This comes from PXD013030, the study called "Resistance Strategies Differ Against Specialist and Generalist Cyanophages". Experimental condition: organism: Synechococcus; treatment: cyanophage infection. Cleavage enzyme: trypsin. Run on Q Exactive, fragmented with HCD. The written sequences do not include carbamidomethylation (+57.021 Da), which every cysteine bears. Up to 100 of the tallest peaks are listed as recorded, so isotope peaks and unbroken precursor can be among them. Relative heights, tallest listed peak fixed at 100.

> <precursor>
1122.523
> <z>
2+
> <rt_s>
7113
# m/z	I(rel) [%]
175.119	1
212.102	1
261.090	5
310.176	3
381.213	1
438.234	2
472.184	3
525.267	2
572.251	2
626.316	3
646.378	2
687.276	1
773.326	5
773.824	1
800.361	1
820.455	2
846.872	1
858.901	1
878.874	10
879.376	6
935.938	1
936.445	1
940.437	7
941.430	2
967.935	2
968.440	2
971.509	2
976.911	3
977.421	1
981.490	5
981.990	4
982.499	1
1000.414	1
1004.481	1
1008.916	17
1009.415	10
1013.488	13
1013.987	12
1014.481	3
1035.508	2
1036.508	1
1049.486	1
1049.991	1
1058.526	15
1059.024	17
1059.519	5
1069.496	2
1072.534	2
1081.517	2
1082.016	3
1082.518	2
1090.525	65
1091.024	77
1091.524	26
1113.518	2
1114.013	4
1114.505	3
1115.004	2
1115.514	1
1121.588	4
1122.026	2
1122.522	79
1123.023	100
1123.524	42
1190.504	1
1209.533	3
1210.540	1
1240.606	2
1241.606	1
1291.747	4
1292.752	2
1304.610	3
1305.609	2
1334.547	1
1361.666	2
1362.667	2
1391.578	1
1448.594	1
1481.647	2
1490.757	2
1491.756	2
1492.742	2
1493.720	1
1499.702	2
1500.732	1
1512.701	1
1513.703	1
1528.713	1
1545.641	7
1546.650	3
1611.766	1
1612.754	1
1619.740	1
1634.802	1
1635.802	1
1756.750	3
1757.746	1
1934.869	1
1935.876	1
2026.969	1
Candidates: {"AM(+15.99)PGM(+15.99)LVFRPGDANETSGAYK": 0.99}
PTMs: oxidation on M2 and oxidation on M5
Chemical formula: C96H150N26O32S2
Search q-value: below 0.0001
Observed mass: 2243.031 Da
Interpreted peaks:
310.18	y2
381.21	y3
438.23	y4
525.27	y5
626.32	y6
940.44	y9
967.94	b19++
968.44	b19++ isotope
971.51	b9-CH4SO
981.49	y19-CH4SO++
981.99	y19-CH4SO++ isotope
982.50	y19-CH4SO++ 2nd isotope
1004.48	y19-H2O++
1013.49	y19++
1013.99	y19++ isotope
1014.48	y19++ 2nd isotope
1035.51	b9
1036.51	b9 isotope
1090.53	parent-CH4SO++
1091.02	parent-CH4SO++ isotope
1091.52	parent-CH4SO++ 2nd isotope
1113.52	parent-H2O++
1114.01	parent-NH3++
1114.51	parent-NH3++ isotope
1115.00	parent-NH3++ 2nd isotope
1115.51	parent-NH3++ 3rd isotope
1122.52	parent++
1123.02	parent++ isotope
1123.52	parent++ 2nd isotope
1209.53	y12
1210.54	y12 isotope
1240.61	b12-CH4SO
1241.61	b12-CH4SO isotope
1304.61	b12
1305.61	b12 isotope
1512.70	y14
1513.70	y14 isotope
1611.77	y15
1934.87	b19
1935.88	b19 isotope